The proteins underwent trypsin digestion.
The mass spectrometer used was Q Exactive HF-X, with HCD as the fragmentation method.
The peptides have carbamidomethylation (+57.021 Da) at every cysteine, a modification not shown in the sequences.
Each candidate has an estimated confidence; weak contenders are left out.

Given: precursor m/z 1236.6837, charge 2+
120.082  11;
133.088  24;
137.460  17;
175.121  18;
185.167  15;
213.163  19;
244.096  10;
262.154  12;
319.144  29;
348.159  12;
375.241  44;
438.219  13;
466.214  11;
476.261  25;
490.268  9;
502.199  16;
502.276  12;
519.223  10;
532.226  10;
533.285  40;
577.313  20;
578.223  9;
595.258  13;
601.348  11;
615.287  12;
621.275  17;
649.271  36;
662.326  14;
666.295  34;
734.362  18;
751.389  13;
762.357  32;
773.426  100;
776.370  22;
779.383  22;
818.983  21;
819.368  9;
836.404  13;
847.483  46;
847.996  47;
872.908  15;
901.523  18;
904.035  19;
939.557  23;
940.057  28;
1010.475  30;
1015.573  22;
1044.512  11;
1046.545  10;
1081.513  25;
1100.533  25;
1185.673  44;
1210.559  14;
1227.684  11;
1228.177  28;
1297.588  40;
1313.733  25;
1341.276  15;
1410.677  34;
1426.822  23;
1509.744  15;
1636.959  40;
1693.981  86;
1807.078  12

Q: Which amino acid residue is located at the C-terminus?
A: R (arginine).

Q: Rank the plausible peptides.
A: FGNFEAIGPILQGLNKPVSDLSR
Match confidence: 99%

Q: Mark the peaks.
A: imm F 120.082, y1 175.121, y2 262.154, b3 319.144, FEA internal 348.159, y3 375.241, a4 438.219, b4 466.214, y4 490.268, b5 595.258, b6-NH3 649.271, b6 666.295, a7 751.389, b7-NH3 762.357, y7 773.426, b7 779.383, y15++ 818.983, b8 836.404, y8 901.523, y17++ 904.035, y18++ 939.557, y18++ isotope 940.057, y9 1015.573, b10 1046.545, y11 1185.673, precursor-H2O++ 1227.684, precursor-NH3++ 1228.177, y12 1313.733, y13 1426.822, y15 1636.959, y16 1693.981, y17 1807.078
Looks chimeric with: VLMSAVANAEHNYDLDVENLVISEAYANEGPTMK, charge 3, m/z 1236.61; its peaks: b2 213.163, y4 476.261, b5 502.276, y5 533.285, b6 601.348, y6 662.326, y7 776.370, y9 1010.475, y10 1081.513, y11 1210.559, y12 1297.588, y13 1410.677, y14 1509.744